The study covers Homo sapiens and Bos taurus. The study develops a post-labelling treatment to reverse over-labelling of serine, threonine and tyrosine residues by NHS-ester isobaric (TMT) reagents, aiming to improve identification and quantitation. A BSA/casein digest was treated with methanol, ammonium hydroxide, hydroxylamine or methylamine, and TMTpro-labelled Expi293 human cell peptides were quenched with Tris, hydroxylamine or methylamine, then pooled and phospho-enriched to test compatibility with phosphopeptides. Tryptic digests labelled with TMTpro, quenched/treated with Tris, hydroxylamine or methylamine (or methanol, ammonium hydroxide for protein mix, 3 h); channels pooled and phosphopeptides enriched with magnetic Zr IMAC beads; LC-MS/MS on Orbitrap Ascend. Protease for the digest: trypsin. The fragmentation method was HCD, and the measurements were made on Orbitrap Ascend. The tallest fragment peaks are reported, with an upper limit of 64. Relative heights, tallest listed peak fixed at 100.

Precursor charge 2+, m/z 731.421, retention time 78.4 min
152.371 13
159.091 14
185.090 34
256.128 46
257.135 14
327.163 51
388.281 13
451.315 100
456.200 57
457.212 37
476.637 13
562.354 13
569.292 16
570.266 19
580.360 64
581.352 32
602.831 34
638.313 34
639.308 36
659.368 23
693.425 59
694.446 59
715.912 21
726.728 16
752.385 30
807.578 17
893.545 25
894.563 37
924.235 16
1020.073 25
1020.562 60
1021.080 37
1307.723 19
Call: [+42.0106]-AAAAELSLLEK[+304.2071] [0.99]
Mods: acetylation on the N-terminus and a TMTpro tag on K11 | Share of listed intensity explained: 41% | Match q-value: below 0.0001 | Protein match: Eukaryotic translation elongation factor 1 epsilon-1 (EEF1E1, O43324) | Protein's organism: Homo sapiens | Precursor neutral mass: 1460.827 Da
Marked peaks:
152.371 13 ?
159.091 14 ?
185.090 34 b2
256.128 46 b3
257.135 14 ?
327.163 51 b4
388.281 13 ?
451.315 100 y1
456.200 57 b5
457.212 37 ?
476.637 13 ?
562.354 13 y2-H2O
569.292 16 b6
570.266 19 ?
580.360 64 y2
581.352 32 ?
602.831 34 ?
638.313 34 b7-H2O
639.308 36 ?
659.368 23 ?
693.425 59 ?
694.446 59 ?
715.912 21 ?
726.728 16 ?
752.385 30 ?
807.578 17 ?
893.545 25 y5
894.563 37 ?
924.235 16 ?
1020.073 25 ?
1020.562 60 ?
1021.080 37 ?
1307.723 19 ?